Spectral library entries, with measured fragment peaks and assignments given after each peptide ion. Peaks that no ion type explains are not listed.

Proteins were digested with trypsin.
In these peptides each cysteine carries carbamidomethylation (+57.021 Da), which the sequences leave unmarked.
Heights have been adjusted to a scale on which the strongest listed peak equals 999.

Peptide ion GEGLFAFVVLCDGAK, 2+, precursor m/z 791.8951
244.096,"999" b3
357.183,"173" b4
366.182,"348" int. FAF
373.187,"215" y7-NH3^2+
390.195,"352" y4
404.122,"165" int. CDGA
431.224,"206" y8^2+
532.216,"114" y5-H2O
533.209,"146" y5-NH3
550.237,"482" y5
557.266,"95" b6-H2O
663.309,"757" y6
762.375,"647" y7
861.461,"238" y8
1008.518,"239" y9
1079.559,"277" y10
1226.599,"238" y11
Certainty: 0.99

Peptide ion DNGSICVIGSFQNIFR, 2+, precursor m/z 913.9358
212.068,"193" b2-H2O
287.095,"193" b3
305.159,"183" y2-NH3
356.112,"256" b4-H2O
373.188,"329" int. ICV
470.188,"146" b5-NH3
487.210,"184" b5
728.288,"110" b7-H2O
746.310,"110" b7
824.437,"256" y6
911.462,"257" y7
968.513,"999" y8
1064.531,"193" y9-NH3
1081.574,"746" y9
1180.638,"692" y10
1340.654,"819" y11
1453.782,"183" y12
Certainty: 0.99

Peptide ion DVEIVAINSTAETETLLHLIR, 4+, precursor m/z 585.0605
86.099,"363" L/I immonium
187.109,"283" a2
401.285,"371" y3
457.226,"723" b4
538.336,"363" y4
627.335,"410" b6
651.422,"734" y5
741.418,"131" y20^3+
847.475,"130" y15-NH3^2+
865.550,"999" y7
1095.635,"240" y9
1224.699,"279" y10
1295.744,"415" y11
1396.796,"80" y12
1465.794,"80" y13-H2O
1580.840,"302" y14-NH3
1597.850,"491" y14
Certainty: 0.99

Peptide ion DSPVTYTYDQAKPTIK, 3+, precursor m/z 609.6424
185.057,"33" b2-H2O
203.068,"64" b2
260.197,"189" y2
282.112,"220" b3-H2O
294.178,"116" int. PTI-H2O
300.118,"45" b3
312.190,"86" int. PTI
315.130,"98" int. DQA
343.233,"45" y3-H2O
361.247,"79" y3
380.142,"137" int. TYD
440.283,"279" y4-H2O
458.296,"999" y4
478.195,"48" int. YDQA
532.302,"36" y9^2+
562.285,"35" int. PVTYT
582.811,"59" y10^2+
586.384,"100" y5
657.428,"146" y6
714.861,"56" y12^2+
764.399,"35" y13^2+
767.478,"48" y7-H2O
768.453,"105" y7-NH3
785.489,"123" y7
882.499,"36" y8-H2O
900.498,"328" y8
1045.554,"35" y9-H2O
1063.562,"284" y9
1146.632,"43" y10-H2O
1164.623,"142" y10
1327.681,"52" y11
1428.754,"35" y12
Certainty: 0.99